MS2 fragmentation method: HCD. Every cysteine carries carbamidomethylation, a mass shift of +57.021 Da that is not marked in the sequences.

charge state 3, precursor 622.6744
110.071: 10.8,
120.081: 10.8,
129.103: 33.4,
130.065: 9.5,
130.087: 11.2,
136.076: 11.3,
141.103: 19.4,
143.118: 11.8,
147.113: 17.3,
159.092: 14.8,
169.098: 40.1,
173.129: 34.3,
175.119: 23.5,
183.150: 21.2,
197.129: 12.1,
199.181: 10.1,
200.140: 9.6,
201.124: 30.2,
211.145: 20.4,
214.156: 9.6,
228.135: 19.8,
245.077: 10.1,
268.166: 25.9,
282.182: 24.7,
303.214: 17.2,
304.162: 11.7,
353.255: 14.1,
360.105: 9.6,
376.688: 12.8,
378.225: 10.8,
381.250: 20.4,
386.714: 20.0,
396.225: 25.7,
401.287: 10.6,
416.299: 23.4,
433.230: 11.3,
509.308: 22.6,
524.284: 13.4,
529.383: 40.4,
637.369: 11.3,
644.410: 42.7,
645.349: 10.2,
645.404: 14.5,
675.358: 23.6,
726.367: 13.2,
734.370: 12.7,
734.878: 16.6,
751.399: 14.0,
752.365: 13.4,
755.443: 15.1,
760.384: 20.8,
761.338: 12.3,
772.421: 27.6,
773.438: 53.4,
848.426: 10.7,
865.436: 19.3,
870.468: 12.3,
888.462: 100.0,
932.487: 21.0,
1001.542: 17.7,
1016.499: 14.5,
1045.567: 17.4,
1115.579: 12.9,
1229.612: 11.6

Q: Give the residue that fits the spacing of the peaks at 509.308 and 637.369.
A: The gap amounts to 128.061; the matching residue is glutamine (Q) at residue mass 128.059.

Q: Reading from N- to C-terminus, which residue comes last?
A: Lysine, i.e. K.

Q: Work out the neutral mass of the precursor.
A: By the relation M = (m/z − 1.00728) × 3, M is 1865.001 Da.

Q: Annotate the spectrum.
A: y1 +K (147.113), y2 +R (303.214), y3 +I (416.299), y4 +L (529.383), y5 +D (644.410), b2 +LP (211.145), b3 +A (282.182), b4 +V (381.250), b5 +Q (509.308), b6 +Q (637.369), y1-H2O (129.103), y1-NH3 (130.087), y3-NH3^2 (200.140), y6-H2O (755.443), y6-H2O^2 (378.225), y7-H2O (870.468), y12-NH3^2 (734.878), b8-NH3 (848.426), a2 (183.150), a4 (353.255), internal-PA-CO (141.103), internal-PA (169.098), internal-VQ (228.135), internal-DE (245.077), internal-PAV (268.166), internal-DED (360.105), internal-PAVQ (396.225), internal-PAVQQ (524.284)

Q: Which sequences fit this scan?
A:
1. LPAVQQNNLDEDLIRK: 0.98

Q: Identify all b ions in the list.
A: b2, b3, b4, b5 and b6.

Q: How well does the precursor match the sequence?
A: A theoretical m/z of 622.6742 puts the error at +0.4 ppm.

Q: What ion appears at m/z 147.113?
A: The m/z 147.113 peak is y1, meaning the last residue (K), charge 1+.